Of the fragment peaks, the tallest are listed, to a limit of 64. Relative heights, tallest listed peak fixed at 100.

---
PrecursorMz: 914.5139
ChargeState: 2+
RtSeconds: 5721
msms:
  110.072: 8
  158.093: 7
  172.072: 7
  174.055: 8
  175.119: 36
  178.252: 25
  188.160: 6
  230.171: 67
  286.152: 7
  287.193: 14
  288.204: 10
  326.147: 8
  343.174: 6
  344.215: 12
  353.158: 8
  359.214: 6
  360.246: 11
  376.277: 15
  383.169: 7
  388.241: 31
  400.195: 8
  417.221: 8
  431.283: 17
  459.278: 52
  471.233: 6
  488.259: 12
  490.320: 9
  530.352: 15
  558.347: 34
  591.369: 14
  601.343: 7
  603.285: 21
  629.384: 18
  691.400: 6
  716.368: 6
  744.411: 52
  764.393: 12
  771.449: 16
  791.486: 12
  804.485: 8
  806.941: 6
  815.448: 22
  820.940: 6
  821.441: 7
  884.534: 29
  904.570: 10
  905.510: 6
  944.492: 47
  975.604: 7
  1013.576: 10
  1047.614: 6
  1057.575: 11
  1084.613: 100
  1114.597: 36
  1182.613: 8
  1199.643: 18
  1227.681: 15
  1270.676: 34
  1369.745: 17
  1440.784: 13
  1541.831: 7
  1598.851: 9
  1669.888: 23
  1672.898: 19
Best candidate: (+229.16)-GTAVADAELGLLAGGQR (prob. 99%)
Elemental formula: C75[13C]4H135N22[15N]O26 | Calculated monoisotopic mass: 1827.0053 Da | Share of listed intensity explained: 73% | Bonds covered: 14 of 16 | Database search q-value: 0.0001 | Protein match: 2-isopropylmalate synthase (leuA, Q24PE3) | Organism: Desulfitobacterium hafniense | Neutral mass: 1827.013 Da | Order not shown by the fragments: G14-Q16
Annotation: [(175.119, "y1 +R"), (417.221, "y4 +GGQ"), (488.259, "y5 +A"), (601.343, "y6 +L"), (771.449, "y8 +GL"), (884.534, "y9 +L"), (1013.576, "y10 +E"), (1084.613, "y11 +A"), (1199.643, "y12 +D"), (1270.676, "y13 +A"), (1369.745, "y14 +V"), (1440.784, "y15 +A"), (1541.831, "y16 +T"), (287.193, "b1 +(+229.16)-G"), (388.241, "b2 +T"), (459.278, "b3 +A"), (558.347, "b4 +V"), (629.384, "b5 +A"), (744.411, "b6 +D"), (815.448, "b7 +A"), (944.492, "b8 +E"), (1057.575, "b9 +L"), (1114.597, "b10 +G"), (1227.681, "b11 +L"), (158.093, "y1-17"), (286.152, "y2-17"), (343.174, "y3-17"), (400.195, "y4-17"), (471.233, "y5-17"), (1182.613, "y12-17"), (360.246, "a2"), (431.283, "a3"), (530.352, "a4"), (905.510, "p-18^2"), (230.171, "whole tag")]

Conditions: The sample analysed here came from Desulfitobacterium hafniense DCB-2. Conditions of this sample: strain: DCB-2; material: cells; extract: OFF-Gel peptide fraction; fraction: 01. Enzyme used for proteolysis: trypsin. Spectra from Orbitrap Fusion Lumos, fragmentation method HCD.